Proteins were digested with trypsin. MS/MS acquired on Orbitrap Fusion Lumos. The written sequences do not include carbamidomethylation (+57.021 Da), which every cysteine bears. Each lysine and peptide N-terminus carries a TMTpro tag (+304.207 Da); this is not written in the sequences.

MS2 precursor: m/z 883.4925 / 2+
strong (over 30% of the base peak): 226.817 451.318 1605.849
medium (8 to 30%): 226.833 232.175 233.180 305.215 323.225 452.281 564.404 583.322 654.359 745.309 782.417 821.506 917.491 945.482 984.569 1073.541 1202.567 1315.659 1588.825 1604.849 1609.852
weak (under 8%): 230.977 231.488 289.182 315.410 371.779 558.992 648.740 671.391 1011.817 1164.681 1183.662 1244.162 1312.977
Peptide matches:
* FMAQYQELK	99%
Molecular formula: C69[13C]14H130N14[15N]4O21S
Intensity explained: 41%
Bonds covered: 8 of 8
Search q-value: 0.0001
What each peak is:
- tag ion, 305.215
- y1, 451.318
- b1, 452.281
- y2, 564.404
- b2, 583.322
- b3, 654.359
- b4, 782.417
- y4, 821.506
- a5, 917.491
- b5, 945.482
- y5, 984.569
- b6, 1073.541
- y7, 1183.662
- b8, 1315.659